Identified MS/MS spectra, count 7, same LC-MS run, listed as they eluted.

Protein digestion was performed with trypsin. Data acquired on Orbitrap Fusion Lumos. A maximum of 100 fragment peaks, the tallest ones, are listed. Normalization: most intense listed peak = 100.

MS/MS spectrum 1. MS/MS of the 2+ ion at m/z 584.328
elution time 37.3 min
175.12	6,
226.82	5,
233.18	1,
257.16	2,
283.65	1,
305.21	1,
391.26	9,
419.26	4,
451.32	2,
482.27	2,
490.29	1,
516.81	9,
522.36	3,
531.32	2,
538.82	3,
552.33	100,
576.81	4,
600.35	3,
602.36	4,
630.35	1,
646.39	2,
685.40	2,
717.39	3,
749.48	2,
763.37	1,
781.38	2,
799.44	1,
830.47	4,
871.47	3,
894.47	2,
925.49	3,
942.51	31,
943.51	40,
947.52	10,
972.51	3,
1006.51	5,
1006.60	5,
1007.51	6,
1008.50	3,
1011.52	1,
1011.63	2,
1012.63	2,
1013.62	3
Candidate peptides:
1. (+304.21)-NM(+15.99)AGSLVR (confidence 90%)
Modifications: a TMTpro tag on the N-terminus and oxidation on M2
Elemental formula: C42[13C]7H87N13[15N]2O15S
Calculated mass: 1166.6402 Da
Fragment matches:
parent-CH4SO(2+) 552.33
a1 391.26
y1 175.12
b6-CH4SO 830.47
b1 419.26
y6 602.36
b5-CH4SO 717.39
b5 781.38
y7-CH4SO 685.40
y5 531.32
b6 894.47
y2-NH3 257.16
b4-CH4SO 630.35
intact tag 305.21
b5-H2O 763.37

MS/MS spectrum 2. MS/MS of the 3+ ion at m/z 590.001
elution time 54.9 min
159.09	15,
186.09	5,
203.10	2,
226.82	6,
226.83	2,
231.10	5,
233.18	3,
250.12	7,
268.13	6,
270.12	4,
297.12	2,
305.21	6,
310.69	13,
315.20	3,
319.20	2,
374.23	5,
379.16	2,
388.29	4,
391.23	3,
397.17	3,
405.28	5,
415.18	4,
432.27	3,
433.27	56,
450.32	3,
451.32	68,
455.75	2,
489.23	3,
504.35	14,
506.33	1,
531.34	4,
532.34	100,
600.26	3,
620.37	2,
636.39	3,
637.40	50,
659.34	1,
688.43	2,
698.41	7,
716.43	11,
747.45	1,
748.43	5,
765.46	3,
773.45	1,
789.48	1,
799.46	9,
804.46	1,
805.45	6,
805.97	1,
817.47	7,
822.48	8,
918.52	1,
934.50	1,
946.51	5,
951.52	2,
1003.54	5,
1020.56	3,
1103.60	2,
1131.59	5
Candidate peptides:
1. (+304.21)-QVPSTEGQWK(+304.21) (confidence 99%)
Modifications: a TMTpro tag on the N-terminus and a TMTpro tag on K10
Elemental formula: C67[13C]14H128N16[15N]4O23
Calculated mass: 1766.9812 Da
Fragment matches:
b2 532.34
y1 451.32
b1 433.27
y2 637.40
imm(W) 159.09
a2 504.35
y2-NH3(2+) 310.69
b4 716.43
b5-H2O 799.46
y4 822.48
b5 817.47
b4-H2O 698.41
y4-NH3 805.45
intact tag 305.21
internal GQ 186.09
b8 1131.59
y3-NH3 748.43
b7 1003.54
b6 946.51
a1 405.28
internal TE 231.10
internal PSTE 415.18
y3 765.46
internal PSTEGQ 600.26
internal TE-CO 203.10
y2(2+) 319.20
a4 688.43
y2-NH3 620.37
a8 1103.60
y5 951.52
a5 789.48
a6 918.52
y3-H2O 747.45
y5-NH3 934.50

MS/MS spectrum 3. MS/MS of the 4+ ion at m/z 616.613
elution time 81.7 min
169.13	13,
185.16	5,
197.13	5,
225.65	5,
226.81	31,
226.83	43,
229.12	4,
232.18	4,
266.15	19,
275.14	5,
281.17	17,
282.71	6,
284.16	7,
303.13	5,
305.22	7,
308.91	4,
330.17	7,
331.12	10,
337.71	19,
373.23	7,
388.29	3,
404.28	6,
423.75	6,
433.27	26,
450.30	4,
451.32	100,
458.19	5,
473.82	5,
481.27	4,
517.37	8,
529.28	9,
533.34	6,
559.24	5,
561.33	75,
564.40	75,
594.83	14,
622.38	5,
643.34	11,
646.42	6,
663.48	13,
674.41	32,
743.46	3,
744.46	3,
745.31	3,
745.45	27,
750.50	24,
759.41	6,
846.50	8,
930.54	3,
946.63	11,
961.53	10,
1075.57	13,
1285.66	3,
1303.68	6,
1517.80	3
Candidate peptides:
1. (+304.21)-QQLATDNIDITPVSVIK(+304.21) (confidence 99%)
Modifications: a TMTpro tag on the N-terminus and a TMTpro tag on K17
Elemental formula: C97[13C]14H189N23[15N]4O34
Calculated mass: 2462.4241 Da
Fragment matches:
y1 451.32
b2 561.33
y2 564.40
b3 674.41
b4 745.45
b1 433.27
y4 750.50
internal PVS-H2O 266.15
y3 663.48
b7 1075.57
internal PV-CO 169.13
y6 946.63
b6 961.53
internal TDN 331.12
b5 846.50
intact tag 305.22
internal PVS 284.16
internal DIT 330.17
a2 533.34
a3 646.42
b9 1303.68
y2(2+) 282.71
internal DNID 458.19
internal PV 197.13
y6(2+) 473.82
internal ID 229.12
b11 1517.80
b9-H2O 1285.66

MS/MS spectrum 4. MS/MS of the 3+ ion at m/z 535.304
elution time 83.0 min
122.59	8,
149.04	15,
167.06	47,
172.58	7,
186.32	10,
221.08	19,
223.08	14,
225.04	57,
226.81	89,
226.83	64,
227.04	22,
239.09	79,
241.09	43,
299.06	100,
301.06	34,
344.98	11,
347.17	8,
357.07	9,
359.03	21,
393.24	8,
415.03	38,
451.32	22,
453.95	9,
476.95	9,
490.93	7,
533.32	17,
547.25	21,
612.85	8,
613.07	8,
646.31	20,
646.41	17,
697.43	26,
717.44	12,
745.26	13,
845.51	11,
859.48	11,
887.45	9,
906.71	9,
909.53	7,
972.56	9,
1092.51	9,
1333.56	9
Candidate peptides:
1. (+304.21)-LDLAQLVAEGDR (confidence 90%)
Modifications: a TMTpro tag on the N-terminus
Elemental formula: C63[13C]7H119N17[15N]2O23
Calculated mass: 1602.8902 Da
Fragment matches:
y5 547.25
y6 646.31
b3 646.41
b2 533.32
b4 717.44
b5 845.51
y8 887.45
y3 347.17

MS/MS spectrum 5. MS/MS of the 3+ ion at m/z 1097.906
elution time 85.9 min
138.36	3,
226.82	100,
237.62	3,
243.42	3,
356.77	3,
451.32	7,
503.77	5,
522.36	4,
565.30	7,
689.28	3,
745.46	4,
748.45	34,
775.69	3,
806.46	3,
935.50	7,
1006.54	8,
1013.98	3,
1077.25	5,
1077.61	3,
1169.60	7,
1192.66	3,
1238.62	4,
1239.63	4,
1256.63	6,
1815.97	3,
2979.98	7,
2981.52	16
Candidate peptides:
1. (+304.21)-EVTTAEAYSWTQGSWTLTGGLPEAK(+304.21) (confidence 90%)
Modifications: a TMTpro tag on the N-terminus and a TMTpro tag on K25
Elemental formula: C136[13C]14H229N31[15N]4O47
Calculated mass: 3290.6956 Da
Fragment matches:
y4 748.45
b7 1006.54
y1 451.32
b8 1169.60
b6 935.50
b9 1256.63
b9-H2O M+1 1239.63
b9-H2O 1238.62
y2 522.36
b5 806.46

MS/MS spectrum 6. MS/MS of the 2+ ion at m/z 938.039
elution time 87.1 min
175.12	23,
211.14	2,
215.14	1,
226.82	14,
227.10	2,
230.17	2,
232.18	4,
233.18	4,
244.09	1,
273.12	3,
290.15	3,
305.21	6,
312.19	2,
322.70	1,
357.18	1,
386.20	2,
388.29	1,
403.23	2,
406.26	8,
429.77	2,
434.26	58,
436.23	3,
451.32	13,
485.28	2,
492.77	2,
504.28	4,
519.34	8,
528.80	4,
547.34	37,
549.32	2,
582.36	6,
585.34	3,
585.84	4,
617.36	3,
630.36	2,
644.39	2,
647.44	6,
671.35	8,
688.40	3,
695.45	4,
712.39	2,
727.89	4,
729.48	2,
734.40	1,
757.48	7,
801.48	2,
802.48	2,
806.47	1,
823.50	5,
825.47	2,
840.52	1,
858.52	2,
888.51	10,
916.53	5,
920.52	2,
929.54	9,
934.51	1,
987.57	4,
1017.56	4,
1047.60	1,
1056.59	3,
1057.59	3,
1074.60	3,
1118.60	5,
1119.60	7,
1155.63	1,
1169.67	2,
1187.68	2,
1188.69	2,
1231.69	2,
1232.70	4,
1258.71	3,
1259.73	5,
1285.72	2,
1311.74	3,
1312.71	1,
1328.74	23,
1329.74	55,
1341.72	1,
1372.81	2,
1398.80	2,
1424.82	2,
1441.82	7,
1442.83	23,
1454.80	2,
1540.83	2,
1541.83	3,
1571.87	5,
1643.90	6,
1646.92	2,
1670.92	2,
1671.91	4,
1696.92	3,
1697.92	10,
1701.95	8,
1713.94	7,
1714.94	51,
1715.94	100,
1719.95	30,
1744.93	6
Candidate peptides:
1. (+304.21)-ELPLTESLALTIDR (confidence 99%)
Modifications: a TMTpro tag on the N-terminus
Elemental formula: C77[13C]7H144N18[15N]2O27
Calculated mass: 1874.0685 Da
Fragment matches:
b1 434.26
b2 547.34
y12 1328.74
y1 175.12
y8 888.51
a2 519.34
a1 406.26
y13 1441.82
b4 757.48
intact tag 305.21
y10 1118.60
y4 504.28
b6 987.57
y9 1017.56
y6 688.40
y5 617.36
b9 1258.71
b7 1074.60
y2 290.15
b7-H2O M+1 1057.59
y2-NH3 273.12
b7-H2O 1056.59
y11 1231.69
b8 M+1 1188.69
b5 858.52
b3 644.39
y3 403.23
y7 801.48
y3-NH3 386.20
b8 1187.68
a4 729.48
b8-H2O 1169.67
internal PLT 312.19
b5-H2O 840.52

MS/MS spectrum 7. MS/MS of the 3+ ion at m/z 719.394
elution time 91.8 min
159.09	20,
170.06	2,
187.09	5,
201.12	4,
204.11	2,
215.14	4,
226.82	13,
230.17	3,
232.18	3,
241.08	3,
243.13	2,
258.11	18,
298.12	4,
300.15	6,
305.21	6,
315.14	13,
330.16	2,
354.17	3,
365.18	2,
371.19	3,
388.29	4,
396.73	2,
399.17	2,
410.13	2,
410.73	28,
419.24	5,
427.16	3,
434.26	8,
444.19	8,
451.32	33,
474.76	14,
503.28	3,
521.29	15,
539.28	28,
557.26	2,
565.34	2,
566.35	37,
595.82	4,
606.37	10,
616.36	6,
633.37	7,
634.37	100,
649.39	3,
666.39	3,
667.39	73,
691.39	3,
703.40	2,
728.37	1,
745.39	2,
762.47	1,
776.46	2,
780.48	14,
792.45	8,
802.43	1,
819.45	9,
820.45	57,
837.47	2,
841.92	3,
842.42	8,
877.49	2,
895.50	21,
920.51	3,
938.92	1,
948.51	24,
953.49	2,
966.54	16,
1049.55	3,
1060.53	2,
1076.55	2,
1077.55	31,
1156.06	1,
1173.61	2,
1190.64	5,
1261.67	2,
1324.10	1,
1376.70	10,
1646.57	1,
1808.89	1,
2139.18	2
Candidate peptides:
1. (+304.21)-ESLWQELADITDK(+304.21) (confidence 99%)
Modifications: a TMTpro tag on the N-terminus and a TMTpro tag on K13
Elemental formula: C84[13C]14H156N18[15N]4O31
Calculated mass: 2155.1658 Da
Fragment matches:
b3 634.37
y3 667.39
b4 820.45
y2 566.35
y1 451.32
b6 1077.55
b5 948.51
y5 895.50
imm(W) 159.09
internal QE 258.11
y6 966.54
b2 521.29
y4 780.48
internal WQ 315.14
a3 606.37
b9 1376.70
internal WQE 444.19
a4 792.45
b1 434.26
b3-H2O 616.36
internal LAD 300.15
intact tag 305.21
b7 1190.64
internal IT 215.14
internal SL 201.12
a5 920.51
a6 1049.55
y3-H2O 649.39
b2-H2O 503.28
internal QEL 371.19
internal DIT 330.16
internal EL 243.13
y5-H2O 877.49
b6-NH3 1060.53
b8 1261.67
b7-NH3 1173.61
b4-H2O 802.43
y4-H2O 762.47